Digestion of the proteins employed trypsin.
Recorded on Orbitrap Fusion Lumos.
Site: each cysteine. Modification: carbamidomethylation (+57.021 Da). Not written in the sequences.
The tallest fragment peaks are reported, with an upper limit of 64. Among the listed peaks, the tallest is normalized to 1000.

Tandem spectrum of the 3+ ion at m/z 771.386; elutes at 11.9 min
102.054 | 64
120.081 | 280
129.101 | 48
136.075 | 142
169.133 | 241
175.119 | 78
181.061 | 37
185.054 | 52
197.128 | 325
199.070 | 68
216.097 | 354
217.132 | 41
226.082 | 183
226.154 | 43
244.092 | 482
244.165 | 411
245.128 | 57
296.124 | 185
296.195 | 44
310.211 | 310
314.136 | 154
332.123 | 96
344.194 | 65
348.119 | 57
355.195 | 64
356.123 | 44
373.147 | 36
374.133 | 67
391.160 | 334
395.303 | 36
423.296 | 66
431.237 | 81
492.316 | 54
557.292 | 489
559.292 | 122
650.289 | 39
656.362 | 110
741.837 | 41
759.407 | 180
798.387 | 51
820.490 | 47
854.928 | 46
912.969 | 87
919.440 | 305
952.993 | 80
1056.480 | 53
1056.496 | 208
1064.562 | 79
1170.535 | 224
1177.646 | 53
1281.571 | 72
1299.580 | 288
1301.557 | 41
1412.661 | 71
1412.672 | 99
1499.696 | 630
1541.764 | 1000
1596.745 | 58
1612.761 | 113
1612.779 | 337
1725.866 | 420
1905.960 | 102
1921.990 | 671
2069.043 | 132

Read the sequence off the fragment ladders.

The precursor appears at m/z 771.386 with charge 3+; its neutral mass is 2311.136 Da.

Starting from water plus a proton (19.018), the y series reads from the C-terminus:
y1 175.119: +156.101 = R
y3 431.237: +256.118 = a gap consistent with Q + Q
y4 559.292: +128.055 = Q
y6 759.407: +200.115 = maybe L/I + S, or T + V; order not shown
y7 919.440: +160.033 = C(+57.02)
y8 1056.496: +137.056 = H
y9 1170.535: +114.039 = N
y10 1299.580: +129.045 = E
y11 1412.672: +113.092 = L/I
y12 1499.696: +87.024 = S
y13 1612.779: +113.083 = L/I
y14 1725.866: +113.087 = L/I
y16 1921.990: +196.124 = maybe P + V; order not shown
y17 2069.043: +147.053 = F
From the last y ion to the whole peptide (MH+): 243.10 = maybe D + Q, or E + N, or G + W; order not shown

Reading the b ions from the N-terminus, with a proton (1.007) as the start:
b2 244.092: +243.085 = maybe D + Q, or E + N, or G + W; order not shown
b3 391.160: +147.068 = F

From these steps alone: (243.085 Da)F(196.124 Da)LLSLENHC(200.115 Da)Q(256.118 Da)R. L stands for leucine or isoleucine, which have the same mass.

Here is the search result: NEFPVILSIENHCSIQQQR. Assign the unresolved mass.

243.085 = NE (calculated 243.086)
196.124 = PV (calculated 196.121)
200.115 = SI (calculated 200.116)
256.118 = QQ (calculated 256.117)
Total: 2311.138 Da calculated, 2311.136 Da from the precursor.

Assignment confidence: firm, 99%
Interpreted peaks: 175.119 y1+; 431.237 y3+; 559.292 y4+; 759.407 y6+; 919.440 y7+; 1056.496 y8+; 1170.535 y9+; 1299.580 y10+; 650.289 y10++; 1412.672 y11+; 1499.696 y12+; 1612.779 y13+; 1725.866 y14+; 912.969 y15++; 1921.990 y16+; 2069.043 y17+; 244.092 b2+; 391.160 b3+; 1281.571 y10-H2O+; 741.837 y12-NH3++; 798.387 y13-NH3++; 854.928 y14-NH3++; 952.993 y16-NH3++; 226.082 b2-H2O+; 373.147 b3-H2O+; 374.133 b3-NH3+; 216.097 a2+; 169.133 internal-PV-CO; 197.128 internal-PV; 217.132 internal-FP-CO; 245.128 internal-FP; 310.211 internal-PVI; 344.194 internal-FPV; 423.296 internal-PVIL; 102.054 immonium E; 120.081 immonium F